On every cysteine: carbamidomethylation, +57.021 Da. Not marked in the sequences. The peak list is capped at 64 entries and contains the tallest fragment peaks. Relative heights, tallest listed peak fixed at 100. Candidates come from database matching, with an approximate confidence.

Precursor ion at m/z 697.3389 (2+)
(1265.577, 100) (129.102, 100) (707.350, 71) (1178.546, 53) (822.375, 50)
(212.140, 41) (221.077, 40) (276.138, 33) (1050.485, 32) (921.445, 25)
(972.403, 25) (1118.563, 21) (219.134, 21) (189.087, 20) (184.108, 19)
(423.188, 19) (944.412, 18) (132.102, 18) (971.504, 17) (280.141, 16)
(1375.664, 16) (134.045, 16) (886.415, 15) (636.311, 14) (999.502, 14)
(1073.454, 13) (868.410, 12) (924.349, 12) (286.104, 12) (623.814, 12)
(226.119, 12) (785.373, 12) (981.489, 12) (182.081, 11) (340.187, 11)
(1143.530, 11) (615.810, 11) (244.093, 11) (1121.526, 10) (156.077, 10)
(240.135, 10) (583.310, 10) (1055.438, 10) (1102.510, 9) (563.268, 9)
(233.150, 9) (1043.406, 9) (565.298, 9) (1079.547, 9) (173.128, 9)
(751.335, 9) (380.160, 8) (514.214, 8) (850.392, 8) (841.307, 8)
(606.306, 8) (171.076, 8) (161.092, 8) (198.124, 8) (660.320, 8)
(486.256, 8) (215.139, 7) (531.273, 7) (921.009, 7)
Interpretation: KSGAEVDAGRPGSY
Estimated probability: 99%
Could also be: -
PTMs: none
Formula: C58H92N18O22
Monoisotopic mass: 1392.6634 Da
Mass error: -0.1 ppm
Explained intensity: 34%
Bonds covered: 10 of 13
Species: Caenorhabditis elegans
Neutral mass: 1392.663 Da
Residues the ladder does not order: G9-R10, P11-S13
Annotation:
(1265.577, 100)(y13) (129.102, 100)(none) (707.350, 71)(y7) (1178.546, 53)(y12) (822.375, 50)(y8)
(212.140, 41)(none) (221.077, 40)(none) (276.138, 33)(none) (1050.485, 32)(y10) (921.445, 25)(y9)
(972.403, 25)(none) (1118.563, 21)(none) (219.134, 21)(none) (189.087, 20)(none) (184.108, 19)(none)
(423.188, 19)(y4) (944.412, 18)(none) (132.102, 18)(none) (971.504, 17)(none) (280.141, 16)(none)
(1375.664, 16)(none) (134.045, 16)(none) (886.415, 15)(none) (636.311, 14)(y6) (999.502, 14)(none)
(1073.454, 13)(none) (868.410, 12)(none) (924.349, 12)(none) (286.104, 12)(none) (623.814, 12)(none)
(226.119, 12)(none) (785.373, 12)(none) (981.489, 12)(none) (182.081, 11)(y1) (340.187, 11)(none)
(1143.530, 11)(none) (615.810, 11)(none) (244.093, 11)(internal-DAG) (1121.526, 10)(y11) (156.077, 10)(none)
(240.135, 10)(none) (583.310, 10)(none) (1055.438, 10)(none) (1102.510, 9)(none) (563.268, 9)(none)
(233.150, 9)(none) (1043.406, 9)(none) (565.298, 9)(none) (1079.547, 9)(none) (173.128, 9)(none)
(751.335, 9)(none) (380.160, 8)(none) (514.214, 8)(none) (850.392, 8)(none) (841.307, 8)(none)
(606.306, 8)(none) (171.076, 8)(none) (161.092, 8)(none) (198.124, 8)(b2-H2O) (660.320, 8)(none)
(486.256, 8)(none) (215.139, 7)(none) (531.273, 7)(none) (921.009, 7)(none)

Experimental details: The sample derives from Caenorhabditis elegans. Digestion protease: chymotrypsin.